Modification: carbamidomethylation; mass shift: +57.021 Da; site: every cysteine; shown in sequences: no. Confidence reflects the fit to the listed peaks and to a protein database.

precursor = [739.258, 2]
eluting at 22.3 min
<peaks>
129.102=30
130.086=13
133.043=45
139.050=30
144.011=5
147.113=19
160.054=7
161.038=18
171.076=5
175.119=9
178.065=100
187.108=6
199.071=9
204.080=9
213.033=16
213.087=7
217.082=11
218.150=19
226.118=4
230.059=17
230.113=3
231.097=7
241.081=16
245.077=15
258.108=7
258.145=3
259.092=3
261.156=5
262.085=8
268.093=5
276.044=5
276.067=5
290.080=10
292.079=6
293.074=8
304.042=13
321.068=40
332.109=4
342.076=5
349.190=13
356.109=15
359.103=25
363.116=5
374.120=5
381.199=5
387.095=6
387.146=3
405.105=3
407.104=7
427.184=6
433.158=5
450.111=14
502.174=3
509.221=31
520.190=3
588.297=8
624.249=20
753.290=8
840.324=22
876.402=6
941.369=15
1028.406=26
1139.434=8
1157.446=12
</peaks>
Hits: {"CCESTSEDCMAK": "99%"}
Modifications: only the fixed ones
Calculated mass: 1476.4989 Da
Explained intensity: 46%
Precursor neutral mass: 1476.501 Da
Order not shown by the fragments: none
Annotation: 147.113 y1, 218.150 y2, 349.190 y3, 509.221 y4, 624.249 y5, 753.290 y6, 840.324 y7, 941.369 y8, 1028.406 y9, 1157.446 y10, 321.068 b2, 450.111 b3, 129.102 y1-H2O, 130.086 y1-NH3, 1139.434 y10-H2O, 133.043 a1, 293.074 a2, 332.109 internal SED, 363.116 internal CMA, 387.095 internal EDC-H2O, 405.105 internal EDC, 407.104 internal DCM, 433.158 internal TSED

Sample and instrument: Protein cleavage by trypsin. Instrument of acquisition: Q Exactive.